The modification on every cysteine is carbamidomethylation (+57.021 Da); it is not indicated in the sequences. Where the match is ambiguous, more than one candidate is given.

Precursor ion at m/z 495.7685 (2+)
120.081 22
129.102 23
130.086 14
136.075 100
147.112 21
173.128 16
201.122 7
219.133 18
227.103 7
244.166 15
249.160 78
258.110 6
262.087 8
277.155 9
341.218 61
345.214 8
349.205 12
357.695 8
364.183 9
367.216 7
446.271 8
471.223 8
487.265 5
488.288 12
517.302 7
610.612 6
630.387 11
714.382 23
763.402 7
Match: LYPEFPPK (0.99)
Molecular formula: C50H71N9O12
Calculated mass: 989.5222 Da
Intensity explained: 75%
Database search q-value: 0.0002
Protein match: Spartin (SPART, Q8N0X7)
Position in protein: 113-120
Protein's organism: Homo sapiens
Neutral mass: 989.522 Da
Order not fixed by the main ion series: L1-Y2, P3-E4
Assigned peaks:
120.081 immonium F
129.102 y1-H2O
130.086 y1-NH3
136.075 immonium Y
147.112 y1
227.103 internal PE
244.166 y2
249.160 a2
277.155 b2
341.218 y3
357.695 y6(2+)
471.223 internal PEFP
488.288 y4
714.382 y6

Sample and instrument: Taxon: Homo sapiens. Sample details: strain: OSU-CLL; material: cells; treatment: alkyne-tagged analog 19; time: 2 h; extract: click-chemistry biotin azide streptavidin pull-down, tryptic digest. Protein digestion was performed with trypsin. Note that the data were acquired on Orbitrap Fusion Lumos with HCD fragmentation.